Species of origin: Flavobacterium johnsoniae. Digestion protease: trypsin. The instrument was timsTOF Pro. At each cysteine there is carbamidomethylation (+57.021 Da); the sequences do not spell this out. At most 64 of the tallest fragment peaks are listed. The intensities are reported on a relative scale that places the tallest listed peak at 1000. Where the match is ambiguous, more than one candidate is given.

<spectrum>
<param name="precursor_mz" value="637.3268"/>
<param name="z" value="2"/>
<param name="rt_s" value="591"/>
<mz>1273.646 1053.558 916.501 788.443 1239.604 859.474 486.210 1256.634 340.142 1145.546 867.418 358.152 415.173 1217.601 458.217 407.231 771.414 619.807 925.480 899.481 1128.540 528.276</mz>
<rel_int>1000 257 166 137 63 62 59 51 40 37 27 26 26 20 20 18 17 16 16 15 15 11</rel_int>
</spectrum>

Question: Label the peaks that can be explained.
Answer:
* 1273.65 = precursor+
* 1053.56 = y9+
* 916.50 = y8+
* 788.44 = y6+
* 859.47 = y7+
* 486.21 = b5+
* 340.14 = b3-H2O+
* 867.42 = b8+
* 358.15 = b3+
* 415.17 = b4+
* 458.22 = a5+
* 407.23 = y3+
* 771.41 = y6-NH3+
* 899.48 = y8-NH3+

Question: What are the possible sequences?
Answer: GYHGAPQRPYK
ID confidence: 0.99
Alternative assignments: none

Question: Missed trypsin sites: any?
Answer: Count: 0.